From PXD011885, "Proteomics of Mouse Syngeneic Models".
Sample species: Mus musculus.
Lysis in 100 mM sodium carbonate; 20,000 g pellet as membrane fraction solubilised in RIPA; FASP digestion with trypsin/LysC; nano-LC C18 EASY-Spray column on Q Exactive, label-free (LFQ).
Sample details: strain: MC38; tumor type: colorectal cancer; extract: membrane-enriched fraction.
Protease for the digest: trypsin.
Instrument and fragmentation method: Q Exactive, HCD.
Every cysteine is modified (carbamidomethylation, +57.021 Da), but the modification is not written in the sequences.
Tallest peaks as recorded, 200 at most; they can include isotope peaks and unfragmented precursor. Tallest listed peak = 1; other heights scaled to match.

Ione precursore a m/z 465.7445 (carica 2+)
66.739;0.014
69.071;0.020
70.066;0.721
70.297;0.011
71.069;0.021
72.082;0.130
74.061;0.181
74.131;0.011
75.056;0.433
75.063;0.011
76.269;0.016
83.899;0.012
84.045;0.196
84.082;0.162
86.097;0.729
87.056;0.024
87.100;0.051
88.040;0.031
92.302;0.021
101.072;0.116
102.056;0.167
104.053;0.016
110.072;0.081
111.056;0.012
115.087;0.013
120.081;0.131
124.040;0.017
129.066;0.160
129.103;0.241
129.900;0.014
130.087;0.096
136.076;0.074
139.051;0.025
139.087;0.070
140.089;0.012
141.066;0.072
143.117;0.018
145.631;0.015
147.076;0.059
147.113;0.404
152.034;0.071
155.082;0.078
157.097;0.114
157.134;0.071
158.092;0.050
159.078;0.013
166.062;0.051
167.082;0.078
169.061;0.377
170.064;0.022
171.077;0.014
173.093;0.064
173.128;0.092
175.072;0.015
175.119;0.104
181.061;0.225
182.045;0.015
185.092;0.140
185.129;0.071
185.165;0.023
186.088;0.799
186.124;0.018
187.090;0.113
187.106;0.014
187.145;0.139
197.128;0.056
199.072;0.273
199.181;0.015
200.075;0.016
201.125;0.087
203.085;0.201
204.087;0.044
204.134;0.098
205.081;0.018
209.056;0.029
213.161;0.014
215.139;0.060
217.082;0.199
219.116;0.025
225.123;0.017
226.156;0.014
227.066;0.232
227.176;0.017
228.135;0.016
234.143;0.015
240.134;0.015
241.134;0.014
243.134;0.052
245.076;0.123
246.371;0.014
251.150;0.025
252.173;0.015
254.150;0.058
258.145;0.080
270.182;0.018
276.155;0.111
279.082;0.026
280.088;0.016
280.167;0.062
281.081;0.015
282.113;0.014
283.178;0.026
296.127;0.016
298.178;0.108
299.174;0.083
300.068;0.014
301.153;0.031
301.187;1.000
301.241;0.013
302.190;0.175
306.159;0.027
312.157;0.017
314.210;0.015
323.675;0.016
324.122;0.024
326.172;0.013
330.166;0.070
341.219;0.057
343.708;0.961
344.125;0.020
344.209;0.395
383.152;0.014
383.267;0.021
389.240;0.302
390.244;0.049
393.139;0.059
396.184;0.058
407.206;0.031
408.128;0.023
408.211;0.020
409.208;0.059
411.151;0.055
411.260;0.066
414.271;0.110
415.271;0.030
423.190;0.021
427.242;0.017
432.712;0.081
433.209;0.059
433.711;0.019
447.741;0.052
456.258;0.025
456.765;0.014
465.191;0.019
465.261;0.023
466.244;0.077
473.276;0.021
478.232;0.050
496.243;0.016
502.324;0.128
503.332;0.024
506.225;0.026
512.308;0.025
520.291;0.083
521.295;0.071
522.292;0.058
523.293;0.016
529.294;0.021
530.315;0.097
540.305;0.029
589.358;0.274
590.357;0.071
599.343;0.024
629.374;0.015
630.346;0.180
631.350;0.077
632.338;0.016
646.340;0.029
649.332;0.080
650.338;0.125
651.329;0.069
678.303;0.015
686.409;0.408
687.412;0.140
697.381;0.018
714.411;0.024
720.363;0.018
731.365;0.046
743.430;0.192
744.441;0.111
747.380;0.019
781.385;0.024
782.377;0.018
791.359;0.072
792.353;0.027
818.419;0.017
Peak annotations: 70.07 is immonium P; 71.07 is immonium P+i; 84.05 is immonium E-H2O; 84.08 is immonium K-NH3; 86.10 is immonium L/I; 87.10 is immonium L/I+i; 88.04 is immonium D; 102.06 is a_1; 129.10 is y_1-H2O; 130.09 is y_1-NH3; 147.11 is y_1; 217.08 is a_2; 227.07 is b_2-H2O; 245.08 is b_2; 258.15 is y_2-H2O; 276.16 is y_2; 280.17 is int. PSI-H2O; 298.18 is int. PSI; 314.21 is int. SIL; 324.12 is b_3-H2O; 343.71 is y_6²⁺; 344.21 is y_6²⁺+i; 389.24 is y_3; 390.24 is y_3+i; 411.15 is b_4-H2O; 411.26 is int. PSIL; 502.32 is y_4; 503.33 is y_4+i; 540.31 is int. PSILE; 589.36 is y_5; 590.36 is y_5+i; 686.41 is y_6; 687.41 is y_6+i
Proposed peptide: EDPSILEK
Chance of being right: 0.99
Mods: none | Monoisotopic mass: 929.4706 Da | Matched intensity: 40% | Protein match: Proliferation marker protein Ki-67 (Mki67, E9PVX6) | Order not shown by the fragments: E1-D2
Likely also present: GQLTDIPGK [z=2] - 186.09 is b_2; 204.13 is y_2; 299.17 is b_3; 301.19 is y_3; 414.27 is y_4; 630.35 is y_6; 743.43 is y_7